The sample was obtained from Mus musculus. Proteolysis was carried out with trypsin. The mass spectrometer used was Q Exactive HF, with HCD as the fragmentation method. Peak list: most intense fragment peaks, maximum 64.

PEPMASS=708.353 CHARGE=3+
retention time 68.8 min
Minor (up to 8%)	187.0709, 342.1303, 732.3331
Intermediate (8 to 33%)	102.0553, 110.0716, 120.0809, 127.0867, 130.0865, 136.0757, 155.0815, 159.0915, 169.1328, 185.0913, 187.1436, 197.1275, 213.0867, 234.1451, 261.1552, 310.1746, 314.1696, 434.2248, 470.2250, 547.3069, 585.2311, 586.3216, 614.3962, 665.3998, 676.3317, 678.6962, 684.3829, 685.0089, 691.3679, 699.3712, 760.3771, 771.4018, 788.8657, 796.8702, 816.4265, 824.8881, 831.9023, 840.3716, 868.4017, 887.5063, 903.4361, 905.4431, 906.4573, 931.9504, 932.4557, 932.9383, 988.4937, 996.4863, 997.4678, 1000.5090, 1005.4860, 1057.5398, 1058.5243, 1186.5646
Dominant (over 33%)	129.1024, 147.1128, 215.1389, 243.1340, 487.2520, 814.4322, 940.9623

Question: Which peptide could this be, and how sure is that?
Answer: LEAFNSRYEELSHLAESK
Confidence: 99%

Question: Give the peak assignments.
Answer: 147.1128 y1 | 234.1451 y2 | 434.2248 y4 | 547.3069 y5 | 771.4018 y7 | 831.9023 y14^2+ | 905.4431 y15^2+ | 940.9623 y16^2+ | 1005.4860 y17^2+ | 243.1340 b2 | 314.1696 b3 | 788.8657 b13^2+ | 129.1024 y1-18 | 130.0865 y1-17 | 996.4863 y9-17 | 931.9504 y16-18^2+ | 932.4557 y16-17^2+ | 215.1389 a2 | 102.0553 immonium E | 110.0716 immonium H | 120.0809 immonium F | 136.0757 immonium Y
Probably co-isolated: ETEGWDIVPENK/2 at m/z 708.84, with 261.1552 y2 | 487.2520 y4 | 586.3216 y5 | 814.4322 y7 | 1000.5090 y8